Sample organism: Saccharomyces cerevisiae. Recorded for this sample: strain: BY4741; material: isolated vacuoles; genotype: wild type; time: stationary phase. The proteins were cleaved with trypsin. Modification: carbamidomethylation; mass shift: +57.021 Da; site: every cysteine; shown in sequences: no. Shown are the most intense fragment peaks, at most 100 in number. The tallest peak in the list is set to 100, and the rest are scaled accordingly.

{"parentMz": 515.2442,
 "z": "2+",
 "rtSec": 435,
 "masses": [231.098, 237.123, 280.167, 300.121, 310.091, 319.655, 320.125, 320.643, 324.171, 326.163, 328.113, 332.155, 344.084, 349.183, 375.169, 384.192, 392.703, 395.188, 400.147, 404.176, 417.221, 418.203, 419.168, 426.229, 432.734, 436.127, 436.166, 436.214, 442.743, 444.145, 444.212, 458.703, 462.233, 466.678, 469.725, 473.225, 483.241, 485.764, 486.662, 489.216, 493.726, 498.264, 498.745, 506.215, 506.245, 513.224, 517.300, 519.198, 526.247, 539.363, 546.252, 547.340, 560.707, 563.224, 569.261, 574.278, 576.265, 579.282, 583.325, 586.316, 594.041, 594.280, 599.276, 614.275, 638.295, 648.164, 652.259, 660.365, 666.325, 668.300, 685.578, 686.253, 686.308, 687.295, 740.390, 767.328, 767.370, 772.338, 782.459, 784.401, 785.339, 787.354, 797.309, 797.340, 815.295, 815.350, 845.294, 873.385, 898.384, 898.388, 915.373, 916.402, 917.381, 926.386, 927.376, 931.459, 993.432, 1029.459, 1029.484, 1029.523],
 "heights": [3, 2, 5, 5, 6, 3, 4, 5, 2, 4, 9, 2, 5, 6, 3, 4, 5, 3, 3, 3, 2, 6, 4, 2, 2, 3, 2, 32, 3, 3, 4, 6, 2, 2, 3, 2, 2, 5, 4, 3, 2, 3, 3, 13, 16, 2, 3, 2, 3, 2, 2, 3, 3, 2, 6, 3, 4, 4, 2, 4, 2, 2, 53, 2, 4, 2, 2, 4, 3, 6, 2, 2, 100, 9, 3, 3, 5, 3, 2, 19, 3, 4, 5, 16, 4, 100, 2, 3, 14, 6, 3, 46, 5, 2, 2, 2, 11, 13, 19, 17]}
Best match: LTESYSSSR, 0.99
Monoisotopic mass: 1028.4775 Da
Share of listed intensity explained: 55%
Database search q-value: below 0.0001
Neutral mass: 1028.474 Da
Stretches of unproven order: S7-R9
Labelled peaks: int. TE 231.098 | y3-NH3 332.155 | y3 349.183 | y4-H2O 418.203 | y4 436.214 | y8(2+) 458.703 | prec-H2O(2+) 506.245 | b5-H2O 576.265 | b5 594.280 | y5 599.276 | y6-H2O 668.300 | y6 686.308 | y7-H2O 797.340 | y7 815.350 | y8-H2O 898.388 | y8 916.402 | prec 1029.484